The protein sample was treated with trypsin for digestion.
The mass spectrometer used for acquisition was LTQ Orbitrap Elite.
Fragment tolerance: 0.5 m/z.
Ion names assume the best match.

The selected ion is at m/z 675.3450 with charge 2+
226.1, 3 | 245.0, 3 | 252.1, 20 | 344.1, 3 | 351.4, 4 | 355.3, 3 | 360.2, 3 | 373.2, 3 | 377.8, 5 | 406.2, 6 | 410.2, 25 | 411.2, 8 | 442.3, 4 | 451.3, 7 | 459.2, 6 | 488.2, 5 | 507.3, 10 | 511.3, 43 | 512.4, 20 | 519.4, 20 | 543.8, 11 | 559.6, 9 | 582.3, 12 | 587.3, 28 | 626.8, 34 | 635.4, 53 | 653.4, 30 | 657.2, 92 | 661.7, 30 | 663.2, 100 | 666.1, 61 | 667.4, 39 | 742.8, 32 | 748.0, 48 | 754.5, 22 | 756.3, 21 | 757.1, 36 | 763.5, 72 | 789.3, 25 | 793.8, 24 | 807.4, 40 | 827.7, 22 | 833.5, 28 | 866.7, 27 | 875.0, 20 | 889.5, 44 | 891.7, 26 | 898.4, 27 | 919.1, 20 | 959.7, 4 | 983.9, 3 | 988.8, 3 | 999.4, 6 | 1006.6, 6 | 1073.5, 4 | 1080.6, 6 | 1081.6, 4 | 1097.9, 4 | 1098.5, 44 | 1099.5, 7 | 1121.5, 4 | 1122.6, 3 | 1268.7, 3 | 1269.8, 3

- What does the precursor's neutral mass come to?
  1348.675 Da, the result of (m/z minus 1.00728) times 2.

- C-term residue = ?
  Lysine (K)

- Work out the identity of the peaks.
  252.1 = y2 +PK(+8.01), 351.4 = y3 +V, 519.4 = y5 +PA, 763.5 = y7 +PF, 891.7 = y8 +Q, 1006.6 = y9 +D, 344.1 = b3 +VDE, 459.2 = b4 +D, 587.3 = b5 +Q, 999.4 = b9, 1098.5 = b10 +V, 1080.6 = b10-18, 666.1 = precursor-18^2+, 1099.5 = b10 isotope

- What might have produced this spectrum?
  VDEDQPFPAVPK(+8.01), probability 0.99

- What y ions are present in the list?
  y2, y3, y5, y7, y8 and y9.

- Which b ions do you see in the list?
  b3, b4, b5, b9 and b10.